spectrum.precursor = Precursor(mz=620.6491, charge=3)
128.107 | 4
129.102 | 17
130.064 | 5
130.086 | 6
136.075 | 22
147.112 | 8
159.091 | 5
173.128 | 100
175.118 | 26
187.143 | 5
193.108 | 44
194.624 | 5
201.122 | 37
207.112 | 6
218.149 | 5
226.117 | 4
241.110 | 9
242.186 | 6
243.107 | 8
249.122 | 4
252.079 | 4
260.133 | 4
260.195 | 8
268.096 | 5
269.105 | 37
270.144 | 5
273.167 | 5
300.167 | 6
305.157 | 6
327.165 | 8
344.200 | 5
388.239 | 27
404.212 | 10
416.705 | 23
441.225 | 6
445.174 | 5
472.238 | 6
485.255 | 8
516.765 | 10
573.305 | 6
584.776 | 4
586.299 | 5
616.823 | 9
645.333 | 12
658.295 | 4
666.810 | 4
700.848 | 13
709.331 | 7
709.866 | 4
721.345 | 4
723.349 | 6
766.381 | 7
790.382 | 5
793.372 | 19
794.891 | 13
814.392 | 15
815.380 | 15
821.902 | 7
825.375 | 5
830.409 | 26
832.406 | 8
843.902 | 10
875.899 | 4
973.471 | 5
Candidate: SLAGNQGSLSIPMTN(deam)GRR
Confidence: 95%
Also possible: none in contention
Modifications: deamidation on N15
Chemical formula: C75H130N26O27S
Monoisotopic mass: 1858.9319 Da
Precursor error: -3.5 ppm
Measured neutral mass: 1858.925 Da
Order taken from the database: S1-L2, N5-Q6, S10-I11, P12-N15, G16-R17
Matched peaks:
173.128  a2
201.122  b2
388.239  y3
175.118  y1
830.409  y16++
416.705  y7++
814.392  y7-H2O
815.380  y7-NH3
794.891  y15++
700.848  y13-NH3++
645.333  y12++
516.765  y9++
616.823  y11++
485.255  y4-H2O
832.406  y7
243.107  int NQ
766.381  y14++
821.902  y16-NH3++
573.305  y10++
194.624  y3++
586.299  y5-H2O
445.174  int PMTN(deam)
658.295  int PMTN(deam)GR

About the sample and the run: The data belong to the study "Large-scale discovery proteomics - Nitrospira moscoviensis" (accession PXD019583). This one is from Nitrospira moscoviensis. The sample: run type: fraction series; strain: M-1; genome: NZ_CP011801.1; material: cells; medium: NOB mineral salts medium with nitrite; setting: membrane bioreactor, steady state; extract: soluble protein fraction, high pH reversed-phase fractionated; fraction: high pH fraction 6. Proteolytic enzyme: trypsin. Spectra were acquired on Q Exactive.